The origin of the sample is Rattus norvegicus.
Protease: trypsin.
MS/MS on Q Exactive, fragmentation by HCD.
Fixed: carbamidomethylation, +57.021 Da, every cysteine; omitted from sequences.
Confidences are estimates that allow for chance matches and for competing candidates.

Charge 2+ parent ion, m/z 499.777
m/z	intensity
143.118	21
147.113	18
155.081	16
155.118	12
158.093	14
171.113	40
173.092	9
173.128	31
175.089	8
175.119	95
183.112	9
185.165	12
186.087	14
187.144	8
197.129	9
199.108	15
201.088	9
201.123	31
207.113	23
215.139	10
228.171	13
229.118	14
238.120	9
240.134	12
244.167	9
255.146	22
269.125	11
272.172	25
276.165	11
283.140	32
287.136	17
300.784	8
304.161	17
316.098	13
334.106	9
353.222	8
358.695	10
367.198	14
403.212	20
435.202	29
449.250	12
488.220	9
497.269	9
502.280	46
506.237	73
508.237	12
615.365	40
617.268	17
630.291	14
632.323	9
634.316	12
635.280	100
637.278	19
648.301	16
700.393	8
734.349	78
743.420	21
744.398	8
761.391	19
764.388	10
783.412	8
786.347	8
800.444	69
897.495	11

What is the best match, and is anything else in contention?
TPGQIVMPR, almost certain, 99%

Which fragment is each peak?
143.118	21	?
147.113	18	?
155.081	16	?
155.118	12	?
158.093	14	y1-NH3
171.113	40	a2
173.092	9	?
173.128	31	?
175.089	8	?
175.119	95	y1
183.112	9	?
185.165	12	?
186.087	14	?
187.144	8	?
197.129	9	?
199.108	15	b2
201.088	9	?
201.123	31	?
207.113	23	?
215.139	10	?
228.171	13	?
229.118	14	?
238.120	9	b3-H2O
240.134	12	?
244.167	9	?
255.146	22	y2-NH3
269.125	11	?
272.172	25	y2
276.165	11	?
283.140	32	int PGQ
287.136	17	?
300.784	8	?
304.161	17	?
316.098	13	?
334.106	9	?
353.222	8	?
358.695	10	?
367.198	14	?
403.212	20	y3
435.202	29	?
449.250	12	y8 2+
488.220	9	?
497.269	9	b5
502.280	46	y4
506.237	73	?
508.237	12	?
615.365	40	y5
617.268	17	?
630.291	14	?
632.323	9	?
634.316	12	?
635.280	100	?
637.278	19	?
648.301	16	?
700.393	8	?
734.349	78	?
743.420	21	y6
744.398	8	?
761.391	19	?
764.388	10	?
783.412	8	y7-NH3
786.347	8	?
800.444	69	y7
897.495	11	y8
Likely co-fragmented peptide: VKEGM[Oxidation]SIVEAMER (3+, m/z 498.92): b2 228.171, y2 304.161, y3 435.202, y4 506.237, y5 635.280, b6 648.301, y6 734.349, b7 761.391